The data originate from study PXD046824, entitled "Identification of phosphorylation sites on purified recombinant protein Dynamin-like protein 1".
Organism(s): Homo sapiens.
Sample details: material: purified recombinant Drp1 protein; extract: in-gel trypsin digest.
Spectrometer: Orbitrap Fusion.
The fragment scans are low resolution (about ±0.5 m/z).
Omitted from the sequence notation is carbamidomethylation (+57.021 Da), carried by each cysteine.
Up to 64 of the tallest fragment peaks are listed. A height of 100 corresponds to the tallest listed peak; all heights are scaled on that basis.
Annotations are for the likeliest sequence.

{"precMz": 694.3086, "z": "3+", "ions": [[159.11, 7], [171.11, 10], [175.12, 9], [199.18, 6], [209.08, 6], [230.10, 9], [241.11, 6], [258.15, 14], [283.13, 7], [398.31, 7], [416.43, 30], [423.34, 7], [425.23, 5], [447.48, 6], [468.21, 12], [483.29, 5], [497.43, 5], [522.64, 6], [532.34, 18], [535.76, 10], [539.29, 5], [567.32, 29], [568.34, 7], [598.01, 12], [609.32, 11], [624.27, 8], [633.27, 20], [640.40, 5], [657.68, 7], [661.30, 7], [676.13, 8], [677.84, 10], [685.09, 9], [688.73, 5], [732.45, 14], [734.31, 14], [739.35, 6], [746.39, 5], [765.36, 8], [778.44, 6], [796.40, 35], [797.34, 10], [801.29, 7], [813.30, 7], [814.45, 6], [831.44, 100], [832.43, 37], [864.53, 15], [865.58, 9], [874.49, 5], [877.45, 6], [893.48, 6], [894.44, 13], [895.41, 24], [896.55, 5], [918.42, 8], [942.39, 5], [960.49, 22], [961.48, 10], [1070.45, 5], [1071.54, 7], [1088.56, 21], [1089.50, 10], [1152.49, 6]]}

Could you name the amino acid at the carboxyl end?
That is arginine (R).

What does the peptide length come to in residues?
Peptide length = 21 residues.

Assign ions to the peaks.
y1 175.12 | y4 532.34 | y5 633.27 | y6 734.31 | y7 831.44 | y7++ 416.43 | y8 960.49 | y9 1088.56 | b2 171.11 | b11 894.44 | b12++ 497.43 | y9-H2O 1070.45 | y9-NH3 1071.54 | b7-H3PO4 468.21 | b8-H3PO4 567.32 | b9-H3PO4 624.27 | b10-H3PO4 739.35 | b11-H3PO4 796.40 | b12-H3PO4 895.41 | b14-H3PO4 1152.49 | b16-H3PO4++ 676.13 | immonium W 159.11 | b8-H3PO4 iso1 568.34 | b11-H3PO4 iso1 797.34 | y7 iso1 832.43 | b12-H3PO4 iso1 896.55 | y8 iso1 961.48 | y9 iso1 1089.50

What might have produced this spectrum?
VAS(ph)GGGGVGDGVQEPTTGNWR, 99%